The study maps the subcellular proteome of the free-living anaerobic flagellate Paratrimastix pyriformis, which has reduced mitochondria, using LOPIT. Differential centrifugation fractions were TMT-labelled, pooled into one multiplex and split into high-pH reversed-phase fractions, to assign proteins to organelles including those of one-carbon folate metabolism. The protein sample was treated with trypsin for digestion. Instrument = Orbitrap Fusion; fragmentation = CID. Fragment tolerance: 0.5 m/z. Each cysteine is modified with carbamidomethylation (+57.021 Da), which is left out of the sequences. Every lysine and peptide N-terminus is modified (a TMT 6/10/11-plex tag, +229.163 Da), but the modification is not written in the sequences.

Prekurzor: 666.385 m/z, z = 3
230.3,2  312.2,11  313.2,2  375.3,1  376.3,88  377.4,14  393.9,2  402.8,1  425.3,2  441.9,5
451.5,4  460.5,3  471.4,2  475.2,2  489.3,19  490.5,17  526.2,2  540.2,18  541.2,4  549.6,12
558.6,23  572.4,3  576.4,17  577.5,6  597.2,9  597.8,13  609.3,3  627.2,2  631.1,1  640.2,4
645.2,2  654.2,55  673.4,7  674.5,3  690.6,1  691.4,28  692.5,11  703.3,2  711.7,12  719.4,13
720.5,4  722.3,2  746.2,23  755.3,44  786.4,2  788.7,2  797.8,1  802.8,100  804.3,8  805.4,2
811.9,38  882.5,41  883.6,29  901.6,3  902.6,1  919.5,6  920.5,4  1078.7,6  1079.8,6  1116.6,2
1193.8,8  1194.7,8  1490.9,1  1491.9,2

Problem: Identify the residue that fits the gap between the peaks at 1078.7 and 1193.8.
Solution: The difference is 115.1, which corresponds to aspartate (D), residue mass 115.0.

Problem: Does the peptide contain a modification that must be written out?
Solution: No, there is none to report.

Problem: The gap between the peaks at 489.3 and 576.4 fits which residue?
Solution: A difference of 87.1 is observed; it matches serine (S), residue mass 87.0.

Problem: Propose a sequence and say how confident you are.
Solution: QLTFYPVDIDSLK, probability 0.99

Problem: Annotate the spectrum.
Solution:
802.8,b12-H2O^2
376.3,y1
654.2,b9^2
755.3,b11^2
882.5,b5
811.9,b12^2
883.6,b5 M+1
691.4,y4
558.6,y8^2
489.3,y2
540.2,b7^2
576.4,y3
377.4,y1 M+1
719.4,b4
549.6,y8-H2O^2
711.7,b10^2
692.5,y4 M+1
597.2,b8^2
1193.8,b8
673.4,y4-H2O
577.5,y3 M+1
919.5,y6
1078.7,b7
640.2,y9^2
720.5,b4 M+1
920.5,y6 M+1
901.6,y6-H2O
460.5,y6^2
674.5,y4-H2O M+1
572.4,b3
902.6,y6-H2O M+1